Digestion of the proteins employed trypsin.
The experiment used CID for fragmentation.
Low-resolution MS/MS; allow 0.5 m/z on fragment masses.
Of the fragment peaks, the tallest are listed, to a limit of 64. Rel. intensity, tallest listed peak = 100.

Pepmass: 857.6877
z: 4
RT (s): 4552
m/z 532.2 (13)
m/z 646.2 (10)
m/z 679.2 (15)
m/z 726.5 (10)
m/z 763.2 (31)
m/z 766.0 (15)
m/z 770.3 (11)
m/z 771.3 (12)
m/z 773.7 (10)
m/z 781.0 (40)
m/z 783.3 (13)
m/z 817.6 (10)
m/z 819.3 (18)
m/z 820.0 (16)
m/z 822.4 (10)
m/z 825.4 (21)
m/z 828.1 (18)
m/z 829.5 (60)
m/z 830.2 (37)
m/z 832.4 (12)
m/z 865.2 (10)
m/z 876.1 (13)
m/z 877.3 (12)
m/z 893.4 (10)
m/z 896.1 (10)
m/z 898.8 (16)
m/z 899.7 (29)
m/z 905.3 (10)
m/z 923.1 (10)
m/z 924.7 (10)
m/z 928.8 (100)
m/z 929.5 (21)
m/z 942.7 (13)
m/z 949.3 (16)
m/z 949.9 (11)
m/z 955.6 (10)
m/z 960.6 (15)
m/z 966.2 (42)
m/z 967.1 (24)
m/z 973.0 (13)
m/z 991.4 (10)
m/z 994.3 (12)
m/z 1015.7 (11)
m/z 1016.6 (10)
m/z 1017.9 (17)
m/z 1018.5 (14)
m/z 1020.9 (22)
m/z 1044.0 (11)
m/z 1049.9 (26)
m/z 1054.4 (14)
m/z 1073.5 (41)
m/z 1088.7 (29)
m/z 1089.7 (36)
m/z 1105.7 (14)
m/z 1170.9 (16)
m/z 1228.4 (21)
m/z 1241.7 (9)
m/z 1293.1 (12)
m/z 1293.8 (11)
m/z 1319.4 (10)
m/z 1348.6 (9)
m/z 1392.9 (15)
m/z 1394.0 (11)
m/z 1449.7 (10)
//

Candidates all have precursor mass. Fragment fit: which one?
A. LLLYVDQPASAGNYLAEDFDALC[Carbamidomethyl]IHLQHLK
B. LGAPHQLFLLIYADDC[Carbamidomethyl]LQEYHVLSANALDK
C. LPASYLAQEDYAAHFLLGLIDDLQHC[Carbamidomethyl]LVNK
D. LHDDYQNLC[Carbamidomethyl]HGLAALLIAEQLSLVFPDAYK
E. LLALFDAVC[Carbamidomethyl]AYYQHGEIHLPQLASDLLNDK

Answer: C, LPASYLAQEDYAAHFLLGLIDDLQHC[Carbamidomethyl]LVNK. Matched b and y ions by option: 6 for A, 4 for B, 26 for C, 4 for D and 6 for E.

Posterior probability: 99%
What each peak is: 532.2 b5; 763.2 y13²⁺; 766.0 b14²⁺; 770.3 y6; 781.0 y20³⁺; 876.1 y15²⁺; 896.1 b16²⁺; 928.8 y24³⁺; 966.2 y25³⁺; 1073.5 y28³⁺; 1170.9 y20²⁺; 1228.4 y21²⁺; 1241.7 y10; 1449.7 y12-H2O